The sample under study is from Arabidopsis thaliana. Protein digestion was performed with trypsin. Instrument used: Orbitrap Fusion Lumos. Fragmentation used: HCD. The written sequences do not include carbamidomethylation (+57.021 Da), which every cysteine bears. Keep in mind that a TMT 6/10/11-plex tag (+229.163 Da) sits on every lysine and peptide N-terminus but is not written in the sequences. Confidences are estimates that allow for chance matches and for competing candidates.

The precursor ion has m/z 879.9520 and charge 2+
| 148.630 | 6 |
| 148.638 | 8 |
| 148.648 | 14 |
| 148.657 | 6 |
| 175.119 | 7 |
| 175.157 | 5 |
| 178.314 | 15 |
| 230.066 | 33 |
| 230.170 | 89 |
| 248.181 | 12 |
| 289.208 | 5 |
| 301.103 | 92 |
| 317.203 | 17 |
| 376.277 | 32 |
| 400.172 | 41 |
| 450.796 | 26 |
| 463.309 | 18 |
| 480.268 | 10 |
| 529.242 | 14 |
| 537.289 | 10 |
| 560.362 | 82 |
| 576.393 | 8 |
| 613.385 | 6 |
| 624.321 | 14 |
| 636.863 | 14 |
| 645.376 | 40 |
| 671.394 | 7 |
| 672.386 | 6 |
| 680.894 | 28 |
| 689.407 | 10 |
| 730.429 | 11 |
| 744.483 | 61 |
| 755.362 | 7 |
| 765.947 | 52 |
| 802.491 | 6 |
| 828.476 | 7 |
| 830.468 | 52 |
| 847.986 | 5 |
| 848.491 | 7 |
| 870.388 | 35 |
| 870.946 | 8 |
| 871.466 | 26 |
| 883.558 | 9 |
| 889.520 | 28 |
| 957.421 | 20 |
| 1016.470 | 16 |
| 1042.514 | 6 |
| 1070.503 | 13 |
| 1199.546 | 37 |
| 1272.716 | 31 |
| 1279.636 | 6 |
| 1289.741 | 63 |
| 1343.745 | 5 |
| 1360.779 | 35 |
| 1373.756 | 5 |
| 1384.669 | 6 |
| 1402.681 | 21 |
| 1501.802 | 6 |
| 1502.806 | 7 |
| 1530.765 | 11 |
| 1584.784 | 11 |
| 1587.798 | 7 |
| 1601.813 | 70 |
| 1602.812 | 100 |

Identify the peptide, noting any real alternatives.
SYGSMDSLEPSK (0.99)

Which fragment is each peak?
tag ion 230.170, a1 289.208, b1 317.203, y1 376.277, y2 463.309, b2 480.268, b3 537.289, y3 560.362, b4 624.321, y4-H2O 671.394, y4 689.407, b5 755.362, y5 802.491, b6 870.388, precursor-H2O 2+ 870.946, y6 889.520, b7 957.421, a8 1042.514, b8 1070.503, b9 1199.546, y10 1279.636

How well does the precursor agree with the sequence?
-1.0 ppm, based on a calculated m/z of 879.9528.

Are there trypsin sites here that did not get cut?
There are none.

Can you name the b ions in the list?
b1, b2, b3, b4, b5, b6, b7, b8 and b9.